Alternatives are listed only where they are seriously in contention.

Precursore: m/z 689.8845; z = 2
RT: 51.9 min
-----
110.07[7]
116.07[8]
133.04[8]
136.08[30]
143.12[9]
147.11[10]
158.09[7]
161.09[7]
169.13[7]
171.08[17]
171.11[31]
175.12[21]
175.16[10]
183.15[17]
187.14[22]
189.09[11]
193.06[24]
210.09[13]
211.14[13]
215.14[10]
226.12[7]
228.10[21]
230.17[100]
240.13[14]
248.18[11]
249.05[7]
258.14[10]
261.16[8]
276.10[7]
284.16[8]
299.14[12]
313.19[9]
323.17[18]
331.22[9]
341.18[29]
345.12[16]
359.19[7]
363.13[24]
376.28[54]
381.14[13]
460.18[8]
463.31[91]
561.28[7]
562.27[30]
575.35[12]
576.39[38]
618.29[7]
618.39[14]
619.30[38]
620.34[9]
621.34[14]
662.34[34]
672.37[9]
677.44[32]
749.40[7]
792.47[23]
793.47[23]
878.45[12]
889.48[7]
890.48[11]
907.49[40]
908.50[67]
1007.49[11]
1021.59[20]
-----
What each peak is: a2 = 143.12, b2 = 171.11, intact tag = 230.17, b3-H2O = 240.13, b3 = 258.14, b4-H2O = 341.18, b4 = 359.19, y1 = 376.28, y2 = 463.31, y3 = 576.39, y4 = 677.44, y5 = 792.47, y5 isotope = 793.47, y6-H2O = 889.48, y6 = 907.49
Leading candidate: IGSTIDDTISK[+229.1629]
Match probability: 0.99
Modified residues: a TMT 6/10/11-plex tag on K11
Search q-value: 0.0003
Neutral mass: 1377.754 Da
Residues whose order the peaks leave open: I1-G2

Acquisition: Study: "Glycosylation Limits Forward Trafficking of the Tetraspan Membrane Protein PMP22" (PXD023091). Species sampled: Homo sapiens. Conditions of this sample: strain: HEK293; material: cell lysate; treatment: anti-myc co-immunoprecipitation (PMP22 bait); extract: anti-myc immunoprecipitate; method: TMT 6-plex, MudPIT LC-MS/MS. The enzyme used for digestion was trypsin. Acquired with HCD fragmentation.